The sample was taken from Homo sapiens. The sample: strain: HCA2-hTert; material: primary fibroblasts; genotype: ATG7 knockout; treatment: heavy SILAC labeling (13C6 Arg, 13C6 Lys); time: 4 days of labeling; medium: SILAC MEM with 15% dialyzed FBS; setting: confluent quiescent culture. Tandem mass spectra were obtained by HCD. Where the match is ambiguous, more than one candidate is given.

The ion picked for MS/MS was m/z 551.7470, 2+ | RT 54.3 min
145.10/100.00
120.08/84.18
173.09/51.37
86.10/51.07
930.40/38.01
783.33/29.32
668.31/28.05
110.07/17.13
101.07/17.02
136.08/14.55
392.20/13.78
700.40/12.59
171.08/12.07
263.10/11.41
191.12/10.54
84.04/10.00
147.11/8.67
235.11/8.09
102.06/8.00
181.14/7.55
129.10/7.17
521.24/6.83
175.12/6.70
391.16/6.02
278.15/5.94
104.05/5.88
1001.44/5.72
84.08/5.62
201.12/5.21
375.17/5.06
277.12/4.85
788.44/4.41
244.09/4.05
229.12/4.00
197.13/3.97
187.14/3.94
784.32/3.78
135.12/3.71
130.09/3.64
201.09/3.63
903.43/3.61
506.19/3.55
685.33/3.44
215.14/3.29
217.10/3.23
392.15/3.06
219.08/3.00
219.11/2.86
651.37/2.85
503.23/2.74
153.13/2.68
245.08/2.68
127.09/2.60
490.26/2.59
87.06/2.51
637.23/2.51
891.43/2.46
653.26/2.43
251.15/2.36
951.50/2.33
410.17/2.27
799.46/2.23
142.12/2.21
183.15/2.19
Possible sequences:
1. TAFDFENMK, 99%
Modified residues: none | Molecular formula: C49H71N11O16S | Theoretical neutral mass: 1101.4801 Da | Explained intensity: 69% | Bonds covered: 8 of 8 | Observed mass: 1101.479 Da
Fragment matches:
145.10,a2
120.08,Imm-F
173.09,b2
930.40,y7
783.33,y6
668.31,y5
392.20,y3
263.10,internal FD
191.12,internal AF-CO
84.04,Imm-E-H2O
147.11,y1
235.11,internal FD-CO
102.06,Imm-E
129.10,y1-H2O
521.24,y4
391.16,internal FEN
278.15,y2
104.05,Imm-M
1001.44,y8
84.08,Imm-K-NH3
375.17,y3-NH3
277.12,internal FE
244.09,internal EN
130.09,y1-NH3
506.19,internal DFEN
392.15,internal DFE
219.11,internal AF
503.23,y4-H2O
87.06,Imm-N
410.17,internal FDF